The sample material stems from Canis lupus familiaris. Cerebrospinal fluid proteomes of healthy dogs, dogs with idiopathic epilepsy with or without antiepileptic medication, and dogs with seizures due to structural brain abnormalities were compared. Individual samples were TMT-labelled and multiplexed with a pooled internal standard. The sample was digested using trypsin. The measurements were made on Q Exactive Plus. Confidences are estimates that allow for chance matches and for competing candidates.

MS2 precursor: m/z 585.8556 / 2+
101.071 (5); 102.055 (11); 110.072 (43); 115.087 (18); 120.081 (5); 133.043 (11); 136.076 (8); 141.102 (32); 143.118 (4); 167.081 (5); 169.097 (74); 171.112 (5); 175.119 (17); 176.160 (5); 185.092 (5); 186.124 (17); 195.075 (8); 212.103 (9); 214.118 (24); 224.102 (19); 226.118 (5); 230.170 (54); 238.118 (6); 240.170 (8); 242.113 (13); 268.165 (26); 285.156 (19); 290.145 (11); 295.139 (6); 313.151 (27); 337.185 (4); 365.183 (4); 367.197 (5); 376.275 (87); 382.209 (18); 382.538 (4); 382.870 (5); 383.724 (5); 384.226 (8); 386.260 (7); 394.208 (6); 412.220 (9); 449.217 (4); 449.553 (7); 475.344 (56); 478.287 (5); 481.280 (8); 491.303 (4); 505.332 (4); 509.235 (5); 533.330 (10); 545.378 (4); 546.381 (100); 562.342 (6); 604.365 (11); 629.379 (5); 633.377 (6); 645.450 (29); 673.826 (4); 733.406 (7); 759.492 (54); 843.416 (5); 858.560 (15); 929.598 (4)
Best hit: GSPAVNVAVK[TMT6plex]
Assignment confidence: 99%
Other possibilities: none close
Modified residues: a TMT 6/10/11-plex tag on K10; Molecular formula: C49[13C]4H92N13[15N]O15; Monoisotopic mass: 1169.6971 Da; Explained intensity: 70%; Protein match: Transthyretin (TTR, A0A8C0YWX6)
Fragment annotation:
101.071 (5) <?>; 102.055 (11) <?>; 110.072 (43) <?>; 115.087 (18) <?>; 120.081 (5) <?>; 133.043 (11) <?>; 136.076 (8) <?>; 141.102 (32) <internal-PA-CO>; 143.118 (4) <internal-AV-CO>; 167.081 (5) <internal-SP-H2O>; 169.097 (74) <internal-PA>; 171.112 (5) <internal-AV>; 175.119 (17) <?>; 176.160 (5) <?>; 185.092 (5) <internal-SP>; 186.124 (17) <?>; 195.075 (8) <?>; 212.103 (9) <?>; 214.118 (24) <a3>; 224.102 (19) <b3-H2O>; 226.118 (5) <?>; 230.170 (54) <intact tag>; 238.118 (6) <?>; 240.170 (8) <?>; 242.113 (13) <b3>; 268.165 (26) <internal-PAV>; 285.156 (19) <a4>; 290.145 (11) <?>; 295.139 (6) <b4-H2O>; 313.151 (27) <b4>; 337.185 (4) <?>; 365.183 (4) <?>; 367.197 (5) <?>; 376.275 (87) <y1>; 382.209 (18) <internal-PAVN>; 382.538 (4) <?>; 382.870 (5) <?>; 383.724 (5) <?>; 384.226 (8) <a5>; 386.260 (7) <?>; 394.208 (6) <b5-H2O>; 412.220 (9) <b5>; 449.217 (4) <?>; 449.553 (7) <?>; 475.344 (56) <y2>; 478.287 (5) <?>; 481.280 (8) <internal-PAVNV>; 491.303 (4) <?>; 505.332 (4) <?>; 509.235 (5) <b6-NH3>; 533.330 (10) <?>; 545.378 (4) <?>; 546.381 (100) <y3>; 562.342 (6) <?>; 604.365 (11) <?>; 629.379 (5) <?>; 633.377 (6) <?>; 645.450 (29) <y4>; 673.826 (4) <?>; 733.406 (7) <?>; 759.492 (54) <y5>; 843.416 (5) <?>; 858.560 (15) <y6>; 929.598 (4) <y7>